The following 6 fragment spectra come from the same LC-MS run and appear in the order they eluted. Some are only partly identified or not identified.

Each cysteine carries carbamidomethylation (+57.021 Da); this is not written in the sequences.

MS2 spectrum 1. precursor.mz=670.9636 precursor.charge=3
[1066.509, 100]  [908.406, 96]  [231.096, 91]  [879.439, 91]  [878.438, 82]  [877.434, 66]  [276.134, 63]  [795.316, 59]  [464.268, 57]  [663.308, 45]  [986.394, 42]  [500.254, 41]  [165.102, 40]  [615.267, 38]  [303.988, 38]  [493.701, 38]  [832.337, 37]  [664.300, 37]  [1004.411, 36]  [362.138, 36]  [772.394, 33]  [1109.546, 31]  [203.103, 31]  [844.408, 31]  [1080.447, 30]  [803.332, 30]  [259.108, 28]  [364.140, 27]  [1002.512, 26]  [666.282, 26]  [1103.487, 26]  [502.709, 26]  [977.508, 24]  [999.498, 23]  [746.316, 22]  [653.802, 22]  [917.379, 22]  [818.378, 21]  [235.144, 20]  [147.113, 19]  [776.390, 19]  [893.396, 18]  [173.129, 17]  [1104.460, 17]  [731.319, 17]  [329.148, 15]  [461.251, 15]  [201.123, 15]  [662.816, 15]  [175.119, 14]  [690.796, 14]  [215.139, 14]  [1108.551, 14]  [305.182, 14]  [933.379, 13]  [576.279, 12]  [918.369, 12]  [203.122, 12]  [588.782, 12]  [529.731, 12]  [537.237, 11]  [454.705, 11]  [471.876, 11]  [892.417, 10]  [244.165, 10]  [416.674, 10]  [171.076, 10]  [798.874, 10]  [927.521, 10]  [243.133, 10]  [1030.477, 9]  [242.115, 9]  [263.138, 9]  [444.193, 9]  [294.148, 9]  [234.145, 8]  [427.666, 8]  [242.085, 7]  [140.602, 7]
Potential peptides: {"N[Deamidated]RDVEMGNSVIEENEM[Oxidation]K": 0.98}
Labelled peaks: 147.113 y1 | 294.148 y2 | 537.237 y4 | 666.282 y5 | 795.316 y6 | 908.406 y7 | 454.705 y7^2 | 615.267 b5 | 746.316 b6 | 803.332 b7 | 917.379 b8 | 1004.411 b9 | 502.709 b9^2 | 1103.487 b10 | 731.319 y6-64 | 844.408 y7-64 | 986.394 b9-18 | 493.701 b9-18^2 | 664.300 b12-18^2

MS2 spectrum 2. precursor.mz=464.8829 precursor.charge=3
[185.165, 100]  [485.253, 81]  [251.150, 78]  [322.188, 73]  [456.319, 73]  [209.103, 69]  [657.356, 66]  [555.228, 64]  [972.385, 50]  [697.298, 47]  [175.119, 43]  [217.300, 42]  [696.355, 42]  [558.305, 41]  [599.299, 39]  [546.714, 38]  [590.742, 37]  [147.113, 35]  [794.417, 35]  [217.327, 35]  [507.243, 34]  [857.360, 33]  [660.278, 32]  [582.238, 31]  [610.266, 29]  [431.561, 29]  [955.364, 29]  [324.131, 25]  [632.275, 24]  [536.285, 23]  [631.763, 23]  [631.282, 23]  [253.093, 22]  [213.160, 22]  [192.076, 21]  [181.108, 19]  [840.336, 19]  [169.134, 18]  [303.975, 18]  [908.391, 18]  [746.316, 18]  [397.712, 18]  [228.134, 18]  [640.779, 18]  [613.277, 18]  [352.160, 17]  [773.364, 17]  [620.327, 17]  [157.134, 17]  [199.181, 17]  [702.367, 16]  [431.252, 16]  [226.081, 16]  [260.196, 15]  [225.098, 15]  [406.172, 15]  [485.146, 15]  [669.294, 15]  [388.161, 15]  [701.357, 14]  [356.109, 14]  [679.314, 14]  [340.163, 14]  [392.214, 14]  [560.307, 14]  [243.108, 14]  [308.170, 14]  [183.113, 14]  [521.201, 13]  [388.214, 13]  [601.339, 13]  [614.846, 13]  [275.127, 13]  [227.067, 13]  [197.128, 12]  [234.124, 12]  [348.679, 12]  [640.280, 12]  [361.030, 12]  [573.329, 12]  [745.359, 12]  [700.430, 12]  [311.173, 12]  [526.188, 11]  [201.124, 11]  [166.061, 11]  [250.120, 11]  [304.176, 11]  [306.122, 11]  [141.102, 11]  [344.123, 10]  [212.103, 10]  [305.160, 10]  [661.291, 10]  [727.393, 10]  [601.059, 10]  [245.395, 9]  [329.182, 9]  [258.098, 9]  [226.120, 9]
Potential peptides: {"LVAHDCPN[Deamidated]YFR": 0.25, "something unlisted": 0.75}
Labelled peaks: 175.119 y1 | 322.188 y2 | 485.253 y3 | 857.360 y6 | 972.385 y7 | 555.228 y8^2 | 590.742 y9^2 | 640.280 y10^2 | 213.160 b2 | 536.285 b5 | 908.391 b8 | 304.176 y2-18 | 305.160 y2-17 | 840.336 y6-17 | 955.364 y7-17 | 546.714 y8-17^2 | 582.238 y9-17^2 | 631.282 y10-18^2 | 631.763 y10-17^2 | 185.165 a2 | 308.170 internal VAH | 324.131 internal AHD | 640.779 y10^2 isotope

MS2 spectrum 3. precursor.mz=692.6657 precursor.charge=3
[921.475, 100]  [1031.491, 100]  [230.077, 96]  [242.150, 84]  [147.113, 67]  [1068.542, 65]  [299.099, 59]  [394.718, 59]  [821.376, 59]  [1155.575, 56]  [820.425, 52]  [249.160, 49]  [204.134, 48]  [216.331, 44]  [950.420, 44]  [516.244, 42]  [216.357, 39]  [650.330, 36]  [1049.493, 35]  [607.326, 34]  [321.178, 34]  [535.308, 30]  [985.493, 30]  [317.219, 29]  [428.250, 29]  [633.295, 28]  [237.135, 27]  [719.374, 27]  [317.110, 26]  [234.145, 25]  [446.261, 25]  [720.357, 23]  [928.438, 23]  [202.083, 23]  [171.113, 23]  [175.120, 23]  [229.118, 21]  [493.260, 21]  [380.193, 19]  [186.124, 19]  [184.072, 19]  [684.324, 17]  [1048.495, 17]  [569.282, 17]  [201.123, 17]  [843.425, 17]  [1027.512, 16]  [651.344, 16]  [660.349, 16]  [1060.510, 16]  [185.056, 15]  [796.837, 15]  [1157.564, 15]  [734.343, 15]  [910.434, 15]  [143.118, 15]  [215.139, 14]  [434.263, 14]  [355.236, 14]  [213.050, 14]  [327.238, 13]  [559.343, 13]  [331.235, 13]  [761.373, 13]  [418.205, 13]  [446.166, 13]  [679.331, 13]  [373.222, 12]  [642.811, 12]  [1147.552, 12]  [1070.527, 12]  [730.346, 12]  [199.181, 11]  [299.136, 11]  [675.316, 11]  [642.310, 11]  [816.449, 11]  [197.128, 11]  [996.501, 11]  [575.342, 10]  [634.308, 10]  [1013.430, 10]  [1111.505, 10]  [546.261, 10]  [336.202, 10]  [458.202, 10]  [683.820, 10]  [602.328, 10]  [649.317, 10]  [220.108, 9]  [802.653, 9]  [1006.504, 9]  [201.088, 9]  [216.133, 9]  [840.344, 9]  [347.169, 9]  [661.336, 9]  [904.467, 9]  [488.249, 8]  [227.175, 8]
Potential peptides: {"AEGAALTN[Deamidated]AAGVVESTSQAGDR": 0.90}
Labelled peaks: 175.120 y1 | 347.169 y3 | 418.205 y4 | 546.261 y5 | 633.295 y6 | 734.343 y7 | 821.376 y8 | 950.420 y9 | 1049.493 y10 | 201.088 b2 | 928.438 b11 | 1027.512 b12 | 516.244 y10-18^2 | 910.434 b11-18

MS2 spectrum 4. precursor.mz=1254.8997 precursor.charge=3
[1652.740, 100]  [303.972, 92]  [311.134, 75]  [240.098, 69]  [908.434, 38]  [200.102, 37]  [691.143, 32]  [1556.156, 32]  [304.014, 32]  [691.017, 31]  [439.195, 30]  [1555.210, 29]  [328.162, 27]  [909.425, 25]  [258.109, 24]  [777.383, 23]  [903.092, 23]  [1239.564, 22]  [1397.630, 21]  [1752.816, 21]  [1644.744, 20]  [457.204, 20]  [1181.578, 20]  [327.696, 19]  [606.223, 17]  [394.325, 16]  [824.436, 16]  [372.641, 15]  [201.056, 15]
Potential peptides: {"EQAQPVSLDDEAPHGPESDLFSETSSVMSGSNLSGR via the M+2 peak": 0.60, "something unlisted": 0.40}
Labelled peaks: 777.383 y8 | 908.434 y9 | 1239.564 y24^2 | 1652.740 y32^2 | 258.109 b2 | 457.204 b4 | 240.098 b2-18 | 311.134 b3-18 | 439.195 b4-18 | 1556.156 b30-17^2 | 200.102 internal QA | 328.162 internal QAQ

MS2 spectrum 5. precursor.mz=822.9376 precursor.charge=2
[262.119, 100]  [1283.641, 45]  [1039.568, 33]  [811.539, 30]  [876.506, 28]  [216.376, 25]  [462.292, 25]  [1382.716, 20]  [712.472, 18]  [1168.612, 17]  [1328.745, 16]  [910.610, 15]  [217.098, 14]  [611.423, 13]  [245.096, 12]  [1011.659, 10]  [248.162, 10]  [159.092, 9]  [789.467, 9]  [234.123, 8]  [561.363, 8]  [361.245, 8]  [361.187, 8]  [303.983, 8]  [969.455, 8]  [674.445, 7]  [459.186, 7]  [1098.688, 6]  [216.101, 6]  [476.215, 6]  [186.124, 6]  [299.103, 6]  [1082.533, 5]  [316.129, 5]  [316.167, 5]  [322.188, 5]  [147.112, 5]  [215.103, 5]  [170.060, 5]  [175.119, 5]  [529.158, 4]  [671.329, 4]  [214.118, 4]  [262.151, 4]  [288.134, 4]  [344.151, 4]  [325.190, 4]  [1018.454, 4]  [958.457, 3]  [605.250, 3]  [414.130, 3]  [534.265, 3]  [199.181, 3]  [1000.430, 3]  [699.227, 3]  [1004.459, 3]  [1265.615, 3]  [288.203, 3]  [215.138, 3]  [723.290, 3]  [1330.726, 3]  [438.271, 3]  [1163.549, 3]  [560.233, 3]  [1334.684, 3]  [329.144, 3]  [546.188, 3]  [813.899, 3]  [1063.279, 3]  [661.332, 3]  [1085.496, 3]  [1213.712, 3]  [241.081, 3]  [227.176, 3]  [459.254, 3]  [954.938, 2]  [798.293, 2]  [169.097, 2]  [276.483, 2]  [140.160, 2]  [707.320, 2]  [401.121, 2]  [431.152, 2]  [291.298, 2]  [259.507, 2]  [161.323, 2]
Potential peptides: {"WEDDSTVVTPIILR via the M+1 peak": 0.99}
Labelled peaks: 175.119 y1 | 288.203 y2 | 611.423 y5 | 712.472 y6 | 811.539 y7 | 910.610 y8 | 1011.659 y9 | 1098.688 y10 | 1213.712 y11 | 1328.745 y12 | 316.129 b2 | 431.152 b3 | 546.188 b4 | 288.134 a2 | 159.092 imm. W

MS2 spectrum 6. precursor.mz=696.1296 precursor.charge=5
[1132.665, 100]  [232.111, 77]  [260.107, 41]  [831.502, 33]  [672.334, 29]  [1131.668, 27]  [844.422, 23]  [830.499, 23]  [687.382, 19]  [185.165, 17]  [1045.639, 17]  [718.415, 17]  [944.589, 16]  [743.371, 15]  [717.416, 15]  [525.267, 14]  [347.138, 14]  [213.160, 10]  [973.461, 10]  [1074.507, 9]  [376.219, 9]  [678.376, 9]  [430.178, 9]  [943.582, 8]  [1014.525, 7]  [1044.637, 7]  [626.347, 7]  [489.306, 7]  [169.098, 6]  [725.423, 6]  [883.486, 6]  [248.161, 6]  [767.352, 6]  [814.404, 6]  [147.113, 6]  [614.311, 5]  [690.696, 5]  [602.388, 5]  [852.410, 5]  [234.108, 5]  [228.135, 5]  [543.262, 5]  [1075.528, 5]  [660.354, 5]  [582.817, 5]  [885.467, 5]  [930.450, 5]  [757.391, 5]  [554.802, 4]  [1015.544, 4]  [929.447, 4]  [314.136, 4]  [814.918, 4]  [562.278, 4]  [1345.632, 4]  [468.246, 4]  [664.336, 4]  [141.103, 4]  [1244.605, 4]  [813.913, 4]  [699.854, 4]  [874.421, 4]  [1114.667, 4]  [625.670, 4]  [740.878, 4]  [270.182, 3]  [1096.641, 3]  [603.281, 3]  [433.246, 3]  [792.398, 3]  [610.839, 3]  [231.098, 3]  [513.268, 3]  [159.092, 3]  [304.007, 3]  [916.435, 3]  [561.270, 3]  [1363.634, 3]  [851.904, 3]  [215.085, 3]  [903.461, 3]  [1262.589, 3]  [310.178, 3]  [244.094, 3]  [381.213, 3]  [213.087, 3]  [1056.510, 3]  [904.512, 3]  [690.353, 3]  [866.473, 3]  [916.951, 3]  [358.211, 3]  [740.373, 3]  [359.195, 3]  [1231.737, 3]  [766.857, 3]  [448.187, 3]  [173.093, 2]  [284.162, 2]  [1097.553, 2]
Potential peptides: {"EGSSHNWQHIIDQIGM[Oxidation]FCYTGLKPEQVER via the M+1 peak": 0.50, "something unlisted": 0.50}
Labelled peaks: 757.391 y6 | 885.467 y7 | 660.354 y11^2 | 740.373 y12^2 | 813.913 y13^2 | 766.857 b13^2 | 851.904 b15^2 | 814.404 b14-18^2 | 916.435 b16-18^2 | 159.092 imm. W | 740.878 y12^2 isotope | 767.352 b13^2 isotope | 852.410 b15^2 isotope

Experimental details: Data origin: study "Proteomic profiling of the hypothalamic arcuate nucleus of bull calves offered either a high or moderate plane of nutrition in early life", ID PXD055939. Taxon: Bos taurus. Tissue homogenised with beads, protein extracted and digested with the PreOmics iST kit; peptides in 3% acetonitrile/0.1% formic acid analysed by label-free nanoLC-MS/MS on an M-Class UPLC coupled to a Q Exactive HF-X; MaxQuant/Andromeda search. Experimental condition: material: hypothalamic arcuate nucleus. Protease: trypsin. Ions fragmented via HCD.